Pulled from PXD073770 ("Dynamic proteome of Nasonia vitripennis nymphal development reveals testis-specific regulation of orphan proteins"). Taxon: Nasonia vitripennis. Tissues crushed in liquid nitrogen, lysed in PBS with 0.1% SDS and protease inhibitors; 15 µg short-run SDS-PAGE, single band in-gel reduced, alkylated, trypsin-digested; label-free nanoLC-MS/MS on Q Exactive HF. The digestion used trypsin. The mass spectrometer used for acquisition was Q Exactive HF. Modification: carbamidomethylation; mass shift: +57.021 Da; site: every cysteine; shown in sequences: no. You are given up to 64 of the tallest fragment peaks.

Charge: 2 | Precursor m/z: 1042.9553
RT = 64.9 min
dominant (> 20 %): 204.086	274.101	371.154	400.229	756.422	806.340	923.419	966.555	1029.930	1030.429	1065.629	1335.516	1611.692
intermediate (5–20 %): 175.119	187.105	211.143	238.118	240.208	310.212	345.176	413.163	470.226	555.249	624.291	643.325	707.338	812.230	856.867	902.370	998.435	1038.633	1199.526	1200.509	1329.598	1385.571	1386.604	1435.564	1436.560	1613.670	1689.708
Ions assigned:
y(1) 175.119
b(3) 274.101
y(3) 400.229
internal PEGE 413.163
y(14)^2 806.340
y(15)^2 856.867
y(8) 923.419
y(10) 1199.526
y(12) 1385.571
y(14) 1611.692
Assignment: TGDVTPEGEFESSFSDPQR (90%)
PTMs: none
Chemical formula: C88H129N23O36
Bond coverage: 8 of 18
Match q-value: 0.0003
Neutral mass: 2083.896 Da